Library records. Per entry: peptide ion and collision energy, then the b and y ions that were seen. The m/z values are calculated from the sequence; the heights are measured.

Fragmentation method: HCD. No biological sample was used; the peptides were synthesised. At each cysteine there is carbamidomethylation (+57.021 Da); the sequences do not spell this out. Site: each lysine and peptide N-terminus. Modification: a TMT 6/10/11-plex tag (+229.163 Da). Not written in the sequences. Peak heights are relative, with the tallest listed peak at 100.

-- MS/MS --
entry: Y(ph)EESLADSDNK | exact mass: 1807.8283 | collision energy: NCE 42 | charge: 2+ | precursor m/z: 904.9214
376.276: 51 "y1"
473.200: 52 "b1"
490.319: 100 "y2"
602.242: 39 "b2"
605.346: 9 "y3"
692.378: 47 "y4"
731.285: 36 "b3"
807.405: 17 "y5"
818.317: 24 "b4"
878.442: 16 "y6"
931.401: 12 "b5"
991.526: 5 "y7"
1002.438: 10 "b6"
1078.558: 7 "y8"
1117.465: 18 "b7"
1204.497: 3 "b8"
1207.600: 3 "y9"
1319.524: 6 "b9"

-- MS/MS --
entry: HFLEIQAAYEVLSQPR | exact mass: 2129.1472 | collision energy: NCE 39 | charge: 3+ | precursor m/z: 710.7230
175.119: 18 "y1"
257.652: 7 "b2 2+"
272.172: 39 "y2"
314.194: 16 "b3 2+"
367.229: 26 "b1"
378.716: 93 "b4 2+"
400.230: 12 "y3"
435.258: 30 "b5 2+"
487.262: 42 "y4"
499.287: 66 "b6 2+"
514.298: 39 "b2"
534.806: 62 "b7 2+"
570.324: 13 "b8 2+"
600.346: 53 "y5"
627.382: 31 "b3"
699.415: 49 "y6"
756.424: 100 "b4"
828.457: 45 "y7"
869.508: 33 "b5"
991.521: 35 "y8"
997.567: 11 "b6"
1062.558: 22 "y9"
1068.604: 6 "b7"
1133.595: 19 "y10"
1139.641: 8 "b8"
1261.654: 6 "y11"

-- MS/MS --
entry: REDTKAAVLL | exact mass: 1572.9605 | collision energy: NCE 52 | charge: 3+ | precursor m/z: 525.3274
132.102: 22 "y1"
193.639: 16 "b1 2+"
245.186: 11 "y2"
258.161: 6 "b2 2+"
315.674: 100 "b3 2+"
344.254: 27 "y3"
366.198: 9 "b4 2+"
386.271: 21 "b1"
515.314: 15 "b2"
544.827: 27 "b5 2+"
580.345: 47 "b6 2+"
615.864: 19 "b7 2+"
630.341: 39 "b3"
731.389: 28 "b4"

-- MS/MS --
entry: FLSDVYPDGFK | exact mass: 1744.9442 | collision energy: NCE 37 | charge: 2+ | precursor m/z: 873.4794
376.276: 26 "y1"
377.239: 44 "b1"
490.323: 23 "b2"
523.344: 6 "y2"
577.355: 10 "b3"
580.366: 83 "y3"
692.382: 100 "b4"
695.393: 5 "y4"
791.450: 41 "b5"
792.445: 79 "y5"
954.513: 28 "b6"
955.509: 34 "y6"
1054.577: 12 "y7"
1166.593: 13 "b8"
1169.604: 3 "y8"
1223.615: 2 "b9"
1256.636: 8 "y9"
1369.720: 4 "y10"